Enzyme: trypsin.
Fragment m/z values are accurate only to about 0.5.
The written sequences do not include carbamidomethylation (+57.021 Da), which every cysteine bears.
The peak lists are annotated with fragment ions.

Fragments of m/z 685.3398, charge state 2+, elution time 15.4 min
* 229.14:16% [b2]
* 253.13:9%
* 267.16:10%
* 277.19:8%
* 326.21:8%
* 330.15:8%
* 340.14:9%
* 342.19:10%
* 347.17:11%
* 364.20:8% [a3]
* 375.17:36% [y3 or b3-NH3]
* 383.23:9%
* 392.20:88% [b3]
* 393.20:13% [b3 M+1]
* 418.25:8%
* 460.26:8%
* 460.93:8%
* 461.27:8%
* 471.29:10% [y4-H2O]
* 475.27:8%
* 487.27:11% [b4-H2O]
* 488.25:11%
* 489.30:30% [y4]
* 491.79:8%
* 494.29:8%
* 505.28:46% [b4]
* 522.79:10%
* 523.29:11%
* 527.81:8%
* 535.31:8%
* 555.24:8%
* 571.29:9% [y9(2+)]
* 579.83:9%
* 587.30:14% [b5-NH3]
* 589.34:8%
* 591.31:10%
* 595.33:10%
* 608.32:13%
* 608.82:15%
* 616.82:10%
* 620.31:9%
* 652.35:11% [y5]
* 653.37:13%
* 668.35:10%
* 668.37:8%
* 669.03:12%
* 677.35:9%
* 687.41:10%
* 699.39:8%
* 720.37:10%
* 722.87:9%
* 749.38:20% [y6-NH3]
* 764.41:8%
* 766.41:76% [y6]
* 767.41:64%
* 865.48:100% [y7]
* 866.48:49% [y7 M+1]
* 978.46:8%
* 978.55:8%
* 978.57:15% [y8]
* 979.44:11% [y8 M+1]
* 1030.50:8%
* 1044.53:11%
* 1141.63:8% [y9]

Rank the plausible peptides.
NNYLVNYNDLK
Reliability: secure, 99%
Next best: nothing close

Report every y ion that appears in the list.
y4, y5, y6, y7, y8 and y9.

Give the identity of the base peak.
m/z 865.48: y7, the last 7 residues (VNYNDLK), charge 1+.